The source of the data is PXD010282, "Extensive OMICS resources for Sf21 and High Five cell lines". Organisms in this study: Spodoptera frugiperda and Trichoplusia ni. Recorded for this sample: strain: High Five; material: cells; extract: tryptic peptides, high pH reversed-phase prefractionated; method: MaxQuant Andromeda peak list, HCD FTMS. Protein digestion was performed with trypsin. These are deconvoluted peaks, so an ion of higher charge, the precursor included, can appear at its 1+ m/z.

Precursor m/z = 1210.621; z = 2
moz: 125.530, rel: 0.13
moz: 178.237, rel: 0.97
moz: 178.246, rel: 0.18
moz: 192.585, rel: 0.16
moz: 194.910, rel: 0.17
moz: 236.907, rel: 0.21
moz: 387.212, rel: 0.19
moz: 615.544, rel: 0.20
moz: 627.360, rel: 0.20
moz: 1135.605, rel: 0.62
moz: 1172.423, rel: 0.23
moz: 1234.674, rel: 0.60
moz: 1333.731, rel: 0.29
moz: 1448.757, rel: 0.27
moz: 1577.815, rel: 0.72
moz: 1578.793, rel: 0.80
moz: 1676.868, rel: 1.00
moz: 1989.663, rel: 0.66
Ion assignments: 1135.605 = y11 | 1234.674 = y12 +V | 1333.731 = y13 +V | 1448.757 = y14 +D | 1577.815 = y15 +E | 1676.868 = y16 +V
Rank 1: AGQTC(+57.02)LIVEDVVTSGSSVLETVR (strong)
Modifications: carbamidomethylation on C5 | Chemical formula: C101H174N28O38S | Calculated mass: 2419.2265 Da | Bonds covered: 6 of 22 | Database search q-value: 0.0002 | Measured neutral mass: 2419.227 Da | Residues the ladder does not order: A1-I7, T13-R23